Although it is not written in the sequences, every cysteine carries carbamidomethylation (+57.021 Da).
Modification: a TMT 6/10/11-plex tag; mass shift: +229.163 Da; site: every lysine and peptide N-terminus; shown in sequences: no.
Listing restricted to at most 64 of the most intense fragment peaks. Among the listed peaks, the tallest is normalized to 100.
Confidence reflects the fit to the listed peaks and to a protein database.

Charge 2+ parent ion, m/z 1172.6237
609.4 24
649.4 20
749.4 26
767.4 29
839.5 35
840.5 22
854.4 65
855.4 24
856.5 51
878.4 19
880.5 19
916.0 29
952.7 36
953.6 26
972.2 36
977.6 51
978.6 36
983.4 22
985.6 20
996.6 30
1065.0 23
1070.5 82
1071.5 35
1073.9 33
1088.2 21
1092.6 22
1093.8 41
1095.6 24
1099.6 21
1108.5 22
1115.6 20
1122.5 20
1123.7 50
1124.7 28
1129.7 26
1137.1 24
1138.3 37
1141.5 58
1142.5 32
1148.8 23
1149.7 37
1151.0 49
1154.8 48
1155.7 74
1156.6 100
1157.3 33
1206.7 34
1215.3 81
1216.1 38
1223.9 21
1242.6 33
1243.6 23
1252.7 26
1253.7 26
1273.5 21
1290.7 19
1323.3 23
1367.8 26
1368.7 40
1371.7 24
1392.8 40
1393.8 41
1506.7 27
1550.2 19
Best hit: HELTEISNVDVETQSGK (very likely, 90%)
Molecular formula: C94[13C]8H168N24[15N]2O36; Mass error: +0.2 ppm; Explained intensity: 20%; Backbone bonds with an ion: 7 of 16; From protein: Neuroblast differentiation-associated protein AHNAK (AHNAK, Q09666); Location: 187-203; Organism: Homo sapiens
Marked peaks: y5 = 749.4; y6 = 878.4; y7 = 977.6; y8 = 1092.6; y11 = 1392.8; b3 = 609.4; b5 = 839.5; b6 = 952.7; b9 = 1252.7; b10 = 1367.8; b5 isotope = 840.5; b6 isotope = 953.6; y7 isotope = 978.6; y11 isotope = 1393.8

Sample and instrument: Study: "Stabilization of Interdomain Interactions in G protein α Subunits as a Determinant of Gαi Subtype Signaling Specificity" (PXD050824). The sample was obtained from Homo sapiens. Protease for the digest: trypsin. Peptides were fragmented with CID and the spectra were recorded on Orbitrap Fusion. Fragment masses are of low resolution, good to about 0.5 m/z.